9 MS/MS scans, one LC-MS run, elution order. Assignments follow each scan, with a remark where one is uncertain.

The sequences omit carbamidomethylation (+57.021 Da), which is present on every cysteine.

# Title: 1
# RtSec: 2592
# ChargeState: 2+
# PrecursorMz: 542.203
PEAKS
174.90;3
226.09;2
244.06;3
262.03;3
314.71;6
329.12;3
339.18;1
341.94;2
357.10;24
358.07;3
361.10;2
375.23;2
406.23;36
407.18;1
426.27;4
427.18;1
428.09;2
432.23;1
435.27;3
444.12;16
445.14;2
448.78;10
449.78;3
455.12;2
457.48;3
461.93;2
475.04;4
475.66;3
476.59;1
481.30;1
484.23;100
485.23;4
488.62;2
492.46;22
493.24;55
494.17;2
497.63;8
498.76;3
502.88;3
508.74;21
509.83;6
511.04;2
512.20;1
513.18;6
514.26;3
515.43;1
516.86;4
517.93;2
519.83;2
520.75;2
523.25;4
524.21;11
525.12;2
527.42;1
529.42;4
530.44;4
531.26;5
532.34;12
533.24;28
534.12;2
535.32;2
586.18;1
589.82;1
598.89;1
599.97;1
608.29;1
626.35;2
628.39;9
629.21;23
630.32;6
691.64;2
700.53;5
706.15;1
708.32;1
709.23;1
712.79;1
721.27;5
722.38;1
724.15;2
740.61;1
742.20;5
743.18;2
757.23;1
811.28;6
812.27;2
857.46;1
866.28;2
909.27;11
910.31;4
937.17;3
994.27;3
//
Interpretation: SSS(+79.97)IS(+79.97)SIDK (low); else SSS(+79.97)ISS(+79.97)IDK (low)
The doubt is over which residue is modified.
From protein: Syntaxin-binding protein 5-like (Stxbp5l, Q5DQR4) | Neutral mass: 1082.391 Da
Explained peaks for the first candidate: 262.03 [y(2)], 375.23 [y(3)], 629.21 [y(5)], 742.20 [y(6)], 909.27 [y(7)], 174.90 [b(2)], 341.94 [b(3)], 455.12 [b(4)], 937.17 [b(8)], 444.12 [y(4)-H2O], 531.26 [y(5)-H3PO4], 811.28 [y(7)-H3PO4], 406.23 [y(7)-H3PO4 2+], 357.10 [b(4)-H3PO4], 524.21 [b(5)-H3PO4], 493.24 [precursor-H3PO4 2+], 533.24 [precursor-H2O 2+], 525.12 [b(5)-H3PO4 13C], 630.32 [y(5) 13C], 743.18 [y(6) 13C], 812.27 [y(7)-H3PO4 13C], 910.31 [y(7) 13C]

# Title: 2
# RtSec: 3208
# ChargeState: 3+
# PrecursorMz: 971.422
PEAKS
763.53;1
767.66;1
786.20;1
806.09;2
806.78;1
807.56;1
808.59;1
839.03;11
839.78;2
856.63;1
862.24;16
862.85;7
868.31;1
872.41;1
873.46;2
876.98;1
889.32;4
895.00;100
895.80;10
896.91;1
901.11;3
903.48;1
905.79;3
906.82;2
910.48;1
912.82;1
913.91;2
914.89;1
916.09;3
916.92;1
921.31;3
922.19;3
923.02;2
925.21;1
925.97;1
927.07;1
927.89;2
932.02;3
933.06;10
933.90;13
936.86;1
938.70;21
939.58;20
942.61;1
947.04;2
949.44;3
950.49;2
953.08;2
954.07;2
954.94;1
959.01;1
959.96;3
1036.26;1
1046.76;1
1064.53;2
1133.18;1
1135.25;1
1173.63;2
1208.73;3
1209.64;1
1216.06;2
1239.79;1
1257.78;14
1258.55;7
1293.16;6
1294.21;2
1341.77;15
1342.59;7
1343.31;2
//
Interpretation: TEPAPAEEQEPAEGTDQARLS(+79.97)ADYEK (low); else TEPAPAEEQEPAEGTDQARLSADY(+79.97)EK (very low); else TEPAPAEEQEPAEGT(+79.97)DQARLSADYEK (very low)
The doubt is over which residue is modified.
From protein: A-kinase anchor protein 12 (Akap12, Q9WTQ5) | Neutral mass: 2911.244 Da
Explained peaks for the first candidate: 916.09 [y(16) 2+], 1257.78 [y(22) 2+], 839.03 [y(22) 3+], 1341.77 [y(24) 2+], 895.00 [y(24) 3+], 1208.73 [y(22)-H3PO4 2+], 862.24 [y(24)-H3PO4 3+ or y(23) 3+], 938.70 [precursor-H3PO4 3+]

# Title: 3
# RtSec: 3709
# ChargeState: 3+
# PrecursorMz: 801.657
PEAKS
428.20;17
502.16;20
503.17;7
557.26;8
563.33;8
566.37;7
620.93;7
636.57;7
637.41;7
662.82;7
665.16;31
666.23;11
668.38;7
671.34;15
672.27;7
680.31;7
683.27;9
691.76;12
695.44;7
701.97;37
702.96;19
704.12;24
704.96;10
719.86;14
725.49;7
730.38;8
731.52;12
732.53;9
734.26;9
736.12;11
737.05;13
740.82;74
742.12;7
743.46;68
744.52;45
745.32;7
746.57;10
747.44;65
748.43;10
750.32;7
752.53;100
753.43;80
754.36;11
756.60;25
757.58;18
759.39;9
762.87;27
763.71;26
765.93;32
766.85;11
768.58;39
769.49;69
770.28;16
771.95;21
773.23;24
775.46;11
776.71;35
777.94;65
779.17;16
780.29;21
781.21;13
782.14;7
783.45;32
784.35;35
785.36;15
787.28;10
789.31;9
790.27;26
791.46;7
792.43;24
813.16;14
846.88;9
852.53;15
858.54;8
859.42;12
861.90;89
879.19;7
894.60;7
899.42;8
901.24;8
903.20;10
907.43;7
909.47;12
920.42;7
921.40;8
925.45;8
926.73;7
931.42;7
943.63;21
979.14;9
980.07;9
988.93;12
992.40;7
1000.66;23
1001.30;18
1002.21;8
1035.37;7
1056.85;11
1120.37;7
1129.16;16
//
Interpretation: S(+79.97)SDDTTDAQMDEQDLNEPLAK (low); else SS(+79.97)DDTTDAQMDEQDLNEPLAK (very low); else SSDDT(+79.97)TDAQMDEQDLNEPLAK (very low)
The doubt is over which residue is modified.
From protein: Sarcolemmal membrane-associated protein (Slmap, Q3URD3) | Neutral mass: 2401.949 Da
Explained peaks for the first candidate: 428.20 [y(4)], 557.26 [y(5)], 671.34 [y(6)], 784.35 [y(7)], 899.42 [y(8)], 636.57 [y(11) 2+], 701.97 [y(12) 2+], 765.93 [y(13) 2+], 909.47 [y(16) 2+], 1001.30 [b(9)], 752.53 [b(13) 2+], 1129.16 [b(20) 2+], 769.49 [precursor-H3PO4 3+], 672.27 [y(6) 13C], 785.36 [y(7) 13C], 1002.21 [b(9) 13C]

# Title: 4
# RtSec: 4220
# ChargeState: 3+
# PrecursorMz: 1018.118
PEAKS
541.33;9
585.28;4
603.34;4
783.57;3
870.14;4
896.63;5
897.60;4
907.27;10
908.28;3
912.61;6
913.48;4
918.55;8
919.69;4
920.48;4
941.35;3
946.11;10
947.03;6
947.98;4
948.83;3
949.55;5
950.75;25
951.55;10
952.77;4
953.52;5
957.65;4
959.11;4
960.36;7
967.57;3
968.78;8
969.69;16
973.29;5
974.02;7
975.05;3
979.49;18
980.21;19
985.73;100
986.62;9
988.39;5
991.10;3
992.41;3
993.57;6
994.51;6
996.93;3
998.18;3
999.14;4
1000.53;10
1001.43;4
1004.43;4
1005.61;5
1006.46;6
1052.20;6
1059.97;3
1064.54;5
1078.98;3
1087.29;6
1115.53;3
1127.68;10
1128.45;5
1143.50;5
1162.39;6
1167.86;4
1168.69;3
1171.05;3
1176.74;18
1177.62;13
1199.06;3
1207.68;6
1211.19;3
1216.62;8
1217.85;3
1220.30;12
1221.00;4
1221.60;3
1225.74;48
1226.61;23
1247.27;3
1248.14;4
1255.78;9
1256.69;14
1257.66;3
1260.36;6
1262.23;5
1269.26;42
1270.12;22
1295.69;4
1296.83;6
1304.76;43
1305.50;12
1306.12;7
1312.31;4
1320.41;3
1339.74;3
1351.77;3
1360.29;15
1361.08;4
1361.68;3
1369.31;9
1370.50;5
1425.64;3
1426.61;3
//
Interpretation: DSLEASPVLEDNSSHKT(+79.97)PDS(+79.97)LEPSPLK (very low); else DSLEASPVLEDNSS(+79.97)HKTPDS(+79.97)LEPSPLK (very low); else DSLEASPVLEDNS(+79.97)SHKTPDS(+79.97)LEPSPLK (very low)
The doubt is over which residue is modified.
From protein: Ankyrin-2 (Ank2, Q8C8R3) | Neutral mass: 3051.332 Da
Explained peaks for the first candidate: 541.33 [y(5)], 783.57 [y(7)], 1127.68 [y(19) 2+], 1225.74 [y(21) 2+], 1269.26 [y(22) 2+], 1304.76 [y(23) 2+], 1369.31 [y(24) 2+], 980.21 [y(26) 3+], 603.34 [b(6)], 912.61 [b(9)], 946.11 [b(17) 2+], 1256.69 [b(22) 2+], 1305.50 [b(23) 2+], 969.69 [b(26) 3+], 967.57 [y(9)-H3PO4], 1064.54 [y(10)-H3PO4], 1220.30 [y(22)-H3PO4 2+], 1360.29 [y(24)-H2O 2+], 1207.68 [b(22)-H3PO4 2+], 950.75 [y(25) 3+ or y(8)], 1176.74 [y(21)-H3PO4 2+ or y(20) 2+], 985.73 [precursor-H3PO4 3+]

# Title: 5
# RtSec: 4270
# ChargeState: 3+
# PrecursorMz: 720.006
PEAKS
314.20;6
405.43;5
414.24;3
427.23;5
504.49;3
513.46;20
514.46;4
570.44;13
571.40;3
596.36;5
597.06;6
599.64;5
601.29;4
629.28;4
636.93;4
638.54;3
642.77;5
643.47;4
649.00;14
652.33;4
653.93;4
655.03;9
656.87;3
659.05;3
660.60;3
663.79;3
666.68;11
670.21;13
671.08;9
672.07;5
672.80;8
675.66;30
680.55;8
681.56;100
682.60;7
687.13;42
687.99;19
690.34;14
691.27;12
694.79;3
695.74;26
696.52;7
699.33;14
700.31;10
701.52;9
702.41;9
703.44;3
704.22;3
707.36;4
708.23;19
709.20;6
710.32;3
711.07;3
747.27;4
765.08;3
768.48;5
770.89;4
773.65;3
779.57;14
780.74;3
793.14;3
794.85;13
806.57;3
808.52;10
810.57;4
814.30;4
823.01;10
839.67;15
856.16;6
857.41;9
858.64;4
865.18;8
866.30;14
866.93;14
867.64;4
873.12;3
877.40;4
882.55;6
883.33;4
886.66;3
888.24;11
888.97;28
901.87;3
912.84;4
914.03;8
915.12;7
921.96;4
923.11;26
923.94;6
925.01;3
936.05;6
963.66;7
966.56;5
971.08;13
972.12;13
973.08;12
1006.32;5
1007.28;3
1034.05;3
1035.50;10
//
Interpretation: TLVLSSS(+79.97)PTS(+79.97)PTQEPLAAAK (medium); else TLVLSS(+79.97)SPTS(+79.97)PTQEPLAAAK (very low)
The doubt is over which residue is modified.
From protein: Rab-3A-interacting protein (Rab3ip, Q68EF0) | Neutral mass: 2156.996 Da
Explained peaks for the first candidate: 570.44 [y(6)], 699.33 [y(7)], 513.46 [y(10) 2+], 695.74 [y(13) 2+], 779.57 [y(14) 2+], 823.01 [y(15) 2+], 866.30 [y(16) 2+], 923.11 [y(17) 2+], 314.20 [b(3)], 427.23 [b(4)], 601.29 [b(6)], 768.48 [b(7)], 966.56 [b(9)], 666.68 [b(12) 2+], 971.08 [b(18) 2+], 1035.50 [b(10)-H3PO4], 681.56 [b(13)-H3PO4 2+], 794.85 [b(14) 2+ or b(15)-H3PO4 2+], 571.40 [y(6) 13C]

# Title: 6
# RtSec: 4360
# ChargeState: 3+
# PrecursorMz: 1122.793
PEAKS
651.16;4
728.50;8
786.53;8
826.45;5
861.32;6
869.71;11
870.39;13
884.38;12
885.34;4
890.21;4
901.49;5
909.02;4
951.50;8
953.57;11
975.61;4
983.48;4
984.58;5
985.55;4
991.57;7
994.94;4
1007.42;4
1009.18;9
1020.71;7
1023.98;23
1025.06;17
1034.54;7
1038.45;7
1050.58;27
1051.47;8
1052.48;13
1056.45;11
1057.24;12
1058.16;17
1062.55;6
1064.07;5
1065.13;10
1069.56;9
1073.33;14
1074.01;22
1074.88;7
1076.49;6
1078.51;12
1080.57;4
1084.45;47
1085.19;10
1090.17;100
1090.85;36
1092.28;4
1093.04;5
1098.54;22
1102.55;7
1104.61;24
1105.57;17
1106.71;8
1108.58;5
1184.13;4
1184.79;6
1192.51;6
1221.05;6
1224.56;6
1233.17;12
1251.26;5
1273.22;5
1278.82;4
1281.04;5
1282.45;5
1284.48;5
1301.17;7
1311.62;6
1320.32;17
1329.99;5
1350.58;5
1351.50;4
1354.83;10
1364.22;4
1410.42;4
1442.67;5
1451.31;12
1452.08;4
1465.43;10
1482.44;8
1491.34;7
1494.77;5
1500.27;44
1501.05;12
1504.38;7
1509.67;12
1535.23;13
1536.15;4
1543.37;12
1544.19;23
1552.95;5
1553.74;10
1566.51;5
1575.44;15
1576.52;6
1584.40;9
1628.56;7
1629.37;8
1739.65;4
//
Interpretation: AQPAPPELNSESEDYS(+79.97)PSSSETVRS(+79.97)PNSPF (low); else AQPAPPELNSESEDYS(+79.97)PSSSETVRSPNS(+79.97)PF (very low); else AQPAPPELNSESEDYSPS(+79.97)SSETVRS(+79.97)PNSPF (very low); else AQPAPPELNSESEDYSPSS(+79.97)SETVRS(+79.97)PNSPF (very low)
The doubt is over which residue is modified.
From protein: Serine/threonine-protein kinase DCLK1 (Dclk1, Q9JLM8) | Neutral mass: 3365.357 Da
Explained peaks for the first candidate: 884.38 [y(7)], 983.48 [y(8)], 1084.45 [y(9)], 869.71 [y(15) 2+], 951.50 [y(16) 2+], 1009.18 [y(17) 2+], 1073.33 [y(18) 2+], 1500.27 [y(26) 2+], 1584.40 [y(28) 2+], 1350.58 [b(13)], 1628.56 [b(15)], 1320.32 [b(24) 2+], 1553.74 [y(14)-H2O], 1093.04 [b(21)-H3PO4 2+], 1354.83 [b(25)-H3PO4 2+], 1233.17 [y(22)-H3PO4 2+ or b(23)-H2O 2+], 1451.31 [y(26)-H3PO4 2+ or y(25) 2+], 1090.17 [precursor-H3PO4 3+], 1351.50 [b(13) 13C], 1629.37 [b(15) 13C]

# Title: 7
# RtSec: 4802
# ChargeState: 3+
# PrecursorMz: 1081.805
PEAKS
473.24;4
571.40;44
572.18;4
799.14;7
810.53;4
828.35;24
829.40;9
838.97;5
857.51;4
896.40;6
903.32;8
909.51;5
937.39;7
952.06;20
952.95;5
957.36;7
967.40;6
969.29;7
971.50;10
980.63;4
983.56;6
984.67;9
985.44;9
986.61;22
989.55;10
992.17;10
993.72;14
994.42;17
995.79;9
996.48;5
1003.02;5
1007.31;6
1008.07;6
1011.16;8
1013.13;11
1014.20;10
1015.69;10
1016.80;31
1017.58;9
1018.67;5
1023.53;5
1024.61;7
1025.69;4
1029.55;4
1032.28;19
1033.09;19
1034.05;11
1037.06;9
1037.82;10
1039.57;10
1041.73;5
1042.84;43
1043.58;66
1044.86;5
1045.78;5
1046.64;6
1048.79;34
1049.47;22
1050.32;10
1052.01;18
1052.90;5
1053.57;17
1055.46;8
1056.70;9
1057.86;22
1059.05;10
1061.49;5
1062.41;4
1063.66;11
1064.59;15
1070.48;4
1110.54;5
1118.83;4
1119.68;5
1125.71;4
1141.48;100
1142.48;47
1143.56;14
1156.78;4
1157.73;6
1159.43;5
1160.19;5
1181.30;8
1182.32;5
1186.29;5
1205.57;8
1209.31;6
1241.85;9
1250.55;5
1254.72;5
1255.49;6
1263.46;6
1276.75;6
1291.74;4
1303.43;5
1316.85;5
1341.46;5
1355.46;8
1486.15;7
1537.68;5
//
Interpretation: ATT(+79.97)PQLTDVS(+79.97)EDLDQQSLPSEPEEALNR (low); else AT(+79.97)TPQLTDVS(+79.97)EDLDQQSLPSEPEEALNR (very low); else ATTPQLT(+79.97)DVS(+79.97)EDLDQQSLPSEPEEALNR (very low); else ATT(+79.97)PQLTDVSEDLDQQS(+79.97)LPSEPEEALNR (very low)
The doubt is over which residue is modified.
Neutral mass: 3242.393 Da
Explained peaks for the first candidate: 473.24 [y(4)], 828.35 [y(7)], 957.36 [y(8)], 1141.48 [y(10)], 571.40 [y(10) 2+], 1254.72 [y(11)], 1276.75 [y(22) 2+], 1007.31 [b(9)], 1303.43 [b(11)], 952.06 [b(16) 2+], 995.79 [b(17) 2+], 1537.68 [y(27)-H3PO4 2+], 909.51 [b(9)-H3PO4], 989.55 [b(9)-H2O], 1205.57 [b(11)-H3PO4], 838.97 [b(15)-H3PO4 2+], 903.32 [b(16)-H3PO4 2+], 986.61 [b(17)-H2O 2+], 1003.02 [b(18)-H3PO4 2+], 1042.84 [b(18)-H2O 2+], 1486.15 [b(27)-H3PO4 2+], 1048.79 [precursor-H3PO4 3+], 829.40 [y(7) 13C], 1142.48 [y(10) 13C]

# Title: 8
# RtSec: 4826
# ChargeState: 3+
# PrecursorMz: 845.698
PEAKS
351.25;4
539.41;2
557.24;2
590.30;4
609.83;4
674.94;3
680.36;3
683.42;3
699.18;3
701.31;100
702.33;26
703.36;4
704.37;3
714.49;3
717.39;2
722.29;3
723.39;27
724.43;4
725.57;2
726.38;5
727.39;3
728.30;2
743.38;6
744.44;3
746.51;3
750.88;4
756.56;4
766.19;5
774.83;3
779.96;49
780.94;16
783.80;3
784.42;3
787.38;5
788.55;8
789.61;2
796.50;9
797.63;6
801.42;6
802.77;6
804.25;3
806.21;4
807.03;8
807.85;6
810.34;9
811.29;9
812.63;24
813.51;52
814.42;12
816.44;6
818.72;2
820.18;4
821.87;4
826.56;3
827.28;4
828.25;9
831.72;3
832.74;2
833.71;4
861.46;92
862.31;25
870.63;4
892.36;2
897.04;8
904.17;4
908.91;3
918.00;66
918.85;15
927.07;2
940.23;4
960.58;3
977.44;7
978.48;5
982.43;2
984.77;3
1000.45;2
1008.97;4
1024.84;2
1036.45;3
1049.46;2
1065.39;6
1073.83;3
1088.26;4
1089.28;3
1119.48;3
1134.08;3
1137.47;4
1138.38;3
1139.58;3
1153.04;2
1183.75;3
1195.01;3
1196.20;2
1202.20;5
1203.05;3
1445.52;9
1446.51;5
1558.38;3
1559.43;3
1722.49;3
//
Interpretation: (-17.03)-QNS(+79.97)ATERADS(+79.97)IEIYIPEAQTR (medium); else (-17.03)-QNS(+79.97)AT(+79.97)ERADSIEIYIPEAQTR (very low); else (-17.03)-QNSAT(+79.97)ERADS(+79.97)IEIYIPEAQTR (very low)
The doubt is over which residue is modified.
From protein: Disks large-associated protein 2 (Dlgap2, Q8BJ42) | Neutral mass: 2534.072 Da
Explained peaks for the first candidate: 701.31 [y(6)], 977.44 [y(8)], 1445.52 [b(12)], 723.39 [b(12) 2+], 779.96 [b(13) 2+], 861.46 [b(14) 2+], 918.00 [b(15) 2+], 796.50 [y(7)-H2O], 609.83 [b(11)-H3PO4 2+], 812.63 [b(14)-H3PO4 2+], 813.51 [precursor-H3PO4 3+], 702.33 [y(6) 13C], 797.63 [y(7)-H2O 13C], 1446.51 [b(12) 13C]

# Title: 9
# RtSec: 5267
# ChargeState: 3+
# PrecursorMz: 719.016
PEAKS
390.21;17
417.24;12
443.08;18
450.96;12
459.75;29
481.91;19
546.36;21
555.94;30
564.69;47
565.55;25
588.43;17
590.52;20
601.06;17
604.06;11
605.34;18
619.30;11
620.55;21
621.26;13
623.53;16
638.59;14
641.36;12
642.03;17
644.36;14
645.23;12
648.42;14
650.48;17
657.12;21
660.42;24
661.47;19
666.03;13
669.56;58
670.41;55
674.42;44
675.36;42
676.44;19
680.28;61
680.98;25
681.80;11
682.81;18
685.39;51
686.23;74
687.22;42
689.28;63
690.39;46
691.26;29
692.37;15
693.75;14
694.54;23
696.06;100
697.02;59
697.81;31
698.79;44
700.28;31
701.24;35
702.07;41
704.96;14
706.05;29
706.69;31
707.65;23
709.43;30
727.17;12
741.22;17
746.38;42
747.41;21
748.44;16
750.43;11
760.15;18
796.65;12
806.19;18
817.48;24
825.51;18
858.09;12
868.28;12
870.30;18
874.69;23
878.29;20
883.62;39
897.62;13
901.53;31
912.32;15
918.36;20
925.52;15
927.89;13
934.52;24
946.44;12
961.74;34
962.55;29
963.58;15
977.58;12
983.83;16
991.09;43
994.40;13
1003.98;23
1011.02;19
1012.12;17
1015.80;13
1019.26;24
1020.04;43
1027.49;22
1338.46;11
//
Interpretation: YLLSQSS(+79.97)PAPLTAAEEELR (fairly high); else YLLSQS(+79.97)SPAPLTAAEEELR (very low)
The doubt is over which residue is modified.
Formula: C91H148N23O35P | From protein: Twinfilin-1 (Twf1, Q91YR1) | Neutral mass: 2154.026 Da
Explained peaks for the first candidate: 417.24 [y(3)], 546.36 [y(4)], 746.38 [y(6)], 817.48 [y(7)], 918.36 [y(8)], 564.69 [y(10) 2+], 883.62 [y(16) 2+], 390.21 [b(3)], 605.34 [b(5)], 1027.49 [b(9)], 619.30 [b(11) 2+], 934.52 [b(17) 2+], 991.09 [b(18) 2+], 686.23 [precursor-H3PO4 3+], 747.41 [y(6) 13C]

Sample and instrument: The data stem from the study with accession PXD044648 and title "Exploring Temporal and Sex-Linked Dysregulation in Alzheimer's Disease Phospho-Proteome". The sample was taken from Mus musculus. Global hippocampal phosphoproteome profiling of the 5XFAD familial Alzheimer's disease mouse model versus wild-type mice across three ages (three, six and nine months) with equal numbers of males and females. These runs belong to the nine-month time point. Sample details: material: hippocampus; time: 9 months of age; extract: TiO2-enriched phosphopeptides. Digested with trypsin. Measured on LTQ Orbitrap Elite (CID). Fragments were measured at unit resolution, so match them within 0.5 m/z.